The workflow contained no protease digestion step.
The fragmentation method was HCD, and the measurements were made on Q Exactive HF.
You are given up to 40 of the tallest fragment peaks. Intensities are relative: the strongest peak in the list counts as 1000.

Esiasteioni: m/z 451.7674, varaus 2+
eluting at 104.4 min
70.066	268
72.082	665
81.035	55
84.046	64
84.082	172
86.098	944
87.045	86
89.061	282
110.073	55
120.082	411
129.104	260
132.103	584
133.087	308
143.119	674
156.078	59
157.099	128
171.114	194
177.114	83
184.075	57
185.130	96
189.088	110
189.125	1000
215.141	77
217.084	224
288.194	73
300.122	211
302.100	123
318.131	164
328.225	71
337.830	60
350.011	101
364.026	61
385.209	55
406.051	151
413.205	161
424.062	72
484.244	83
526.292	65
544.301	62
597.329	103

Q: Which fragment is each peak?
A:
m/z 72.082: Imm-V
m/z 84.046: Imm-E-18
m/z 86.098: Imm-L/I
m/z 129.104: internal VG-28
m/z 132.103: y1
m/z 157.099: internal VG
m/z 171.114: y2-18
m/z 185.130: internal LA
m/z 189.088: a2
m/z 189.125: y2
m/z 215.141: internal TI
m/z 217.084: b2
m/z 288.194: y3
m/z 300.122: b3-18
m/z 318.131: b3
m/z 328.225: internal TIL
m/z 413.205: b4-18
m/z 526.292: b5-18
m/z 544.301: b5
m/z 597.329: b6-18

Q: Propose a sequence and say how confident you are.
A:
1. SETILAVGL - 99%

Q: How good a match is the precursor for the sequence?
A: The deviation from the calculated m/z of 451.7633 is +9.1 ppm.

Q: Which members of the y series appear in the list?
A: y1, y2 and y3.

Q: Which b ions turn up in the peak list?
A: b2, b3 and b5.